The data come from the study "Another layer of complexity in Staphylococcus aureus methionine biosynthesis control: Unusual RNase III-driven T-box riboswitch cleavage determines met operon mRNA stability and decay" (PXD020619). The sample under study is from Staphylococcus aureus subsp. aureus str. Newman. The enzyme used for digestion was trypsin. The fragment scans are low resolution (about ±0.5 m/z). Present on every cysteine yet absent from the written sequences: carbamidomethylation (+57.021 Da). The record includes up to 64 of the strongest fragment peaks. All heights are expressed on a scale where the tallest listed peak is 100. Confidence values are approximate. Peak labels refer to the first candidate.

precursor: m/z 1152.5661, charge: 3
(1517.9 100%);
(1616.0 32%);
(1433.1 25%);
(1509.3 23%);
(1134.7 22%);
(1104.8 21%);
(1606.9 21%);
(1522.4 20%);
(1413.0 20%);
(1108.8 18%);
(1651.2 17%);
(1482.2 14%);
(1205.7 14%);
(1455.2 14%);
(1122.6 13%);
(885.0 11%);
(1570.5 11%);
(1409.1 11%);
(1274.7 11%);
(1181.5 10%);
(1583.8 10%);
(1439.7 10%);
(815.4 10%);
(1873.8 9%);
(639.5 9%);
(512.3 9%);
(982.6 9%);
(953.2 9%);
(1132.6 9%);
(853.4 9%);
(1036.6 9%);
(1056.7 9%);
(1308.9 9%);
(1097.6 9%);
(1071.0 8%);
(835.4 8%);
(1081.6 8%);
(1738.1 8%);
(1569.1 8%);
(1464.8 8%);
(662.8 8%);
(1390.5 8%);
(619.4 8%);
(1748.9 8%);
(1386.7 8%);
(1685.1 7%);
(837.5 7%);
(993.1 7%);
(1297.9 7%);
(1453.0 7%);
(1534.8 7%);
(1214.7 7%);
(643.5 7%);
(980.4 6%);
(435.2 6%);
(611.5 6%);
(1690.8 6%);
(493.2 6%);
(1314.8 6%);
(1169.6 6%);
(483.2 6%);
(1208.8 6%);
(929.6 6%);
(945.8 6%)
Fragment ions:
y(5): 493.2
y(11): 1169.6
y(17)^2+: 835.4
y(27)^2+: 1390.5
y(31)^3+: 1081.6
b(11): 1297.9
b(18)^2+: 993.1
b(19)^2+: 1036.6
b(24)^2+: 1274.7
b(28)^2+: 1482.2
b(29)^2+: 1517.9
b(31)^2+: 1616.0
b(32)^2+: 1651.2
y(22)-18^2+: 1071.0
b(16)-18^2+: 885.0
b(31)-18^2+: 1606.9
First choice: TIVFNTNHQELDGSETVVSGASCTTNSLAPVAK[+8.0142]
Est. probability: 90%
Mods: a heavy SILAC label on K33
Precursor mass error: -0.0 ppm
Explained intensity: 36%
Bonds covered: 12 of 32
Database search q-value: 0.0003
Measured neutral mass: 3454.676 Da
Order not shown by the fragments: T1-I2, V3-T6, N7-L11, D12-T16, G20-S22, C23-T24, T25-L28, P30-V31